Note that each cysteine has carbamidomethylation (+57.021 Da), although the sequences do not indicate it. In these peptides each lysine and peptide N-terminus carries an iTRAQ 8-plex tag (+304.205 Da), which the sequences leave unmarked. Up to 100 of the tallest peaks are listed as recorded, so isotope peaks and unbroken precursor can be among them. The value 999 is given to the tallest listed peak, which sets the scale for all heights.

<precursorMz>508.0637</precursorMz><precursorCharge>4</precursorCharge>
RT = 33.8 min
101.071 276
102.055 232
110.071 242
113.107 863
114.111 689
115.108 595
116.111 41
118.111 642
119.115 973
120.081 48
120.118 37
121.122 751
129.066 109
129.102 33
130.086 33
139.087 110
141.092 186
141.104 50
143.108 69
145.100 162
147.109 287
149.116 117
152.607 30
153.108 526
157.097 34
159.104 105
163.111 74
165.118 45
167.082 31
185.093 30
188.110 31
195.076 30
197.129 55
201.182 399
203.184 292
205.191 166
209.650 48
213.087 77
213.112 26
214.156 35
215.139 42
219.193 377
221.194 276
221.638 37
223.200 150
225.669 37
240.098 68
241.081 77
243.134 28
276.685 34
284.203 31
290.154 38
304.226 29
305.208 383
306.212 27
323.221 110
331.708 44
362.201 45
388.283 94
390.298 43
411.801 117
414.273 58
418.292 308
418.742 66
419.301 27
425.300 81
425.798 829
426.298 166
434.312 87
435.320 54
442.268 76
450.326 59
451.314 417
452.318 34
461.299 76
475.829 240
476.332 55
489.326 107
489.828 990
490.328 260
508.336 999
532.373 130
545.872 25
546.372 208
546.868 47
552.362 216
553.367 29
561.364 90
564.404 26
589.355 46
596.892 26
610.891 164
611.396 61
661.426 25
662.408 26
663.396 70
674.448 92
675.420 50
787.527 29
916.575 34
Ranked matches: {"LKQIEEQTK": "near certain"}
Mods: only the fixed ones
Elemental formula: C69[13C]21H157N22[15N]3O26
Theoretical neutral mass: 2028.2347 Da
Error: -4.4 ppm
Backbone bonds with an ion: 8 of 8
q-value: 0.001
Source protein: Moesin (MSN, A0A452EEE2)
Position in protein: 440-448
Taxon: Capra hircus
Observed mass: 2028.226 Da
Peak assignments: {"451.314": "y1 +K", "552.362": "y2 +T", "276.685": "y2²⁺", "418.292": "b1 +L", "425.798": "b2²⁺ +K", "489.828": "b3²⁺ +Q", "546.372": "b4²⁺ +I", "610.891": "b5²⁺ +E", "675.420": "b6²⁺ +E", "662.408": "y3-H2O", "663.396": "y3-NH3", "331.708": "y3-H2O²⁺", "390.298": "a1", "674.448": "int. KQI", "101.071": "Imm-Q", "102.055": "Imm-E", "305.208": "cleaved tag", "113.107": "reporter ion", "114.111": "reporter ion", "115.108": "reporter ion", "116.111": "reporter ion", "118.111": "reporter ion", "119.115": "reporter ion", "120.118": "reporter ion", "121.122": "reporter ion", "306.212": "cleaved tag+i", "426.298": "b2²⁺+i", "452.318": "y1+i", "490.328": "b3²⁺+i", "553.367": "y2+i", "611.396": "b5²⁺+i"}

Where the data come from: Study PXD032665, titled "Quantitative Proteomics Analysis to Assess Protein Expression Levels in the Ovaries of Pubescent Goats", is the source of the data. The sample originates from Capra hircus. Digestion protease: trypsin. Run on Q Exactive HF.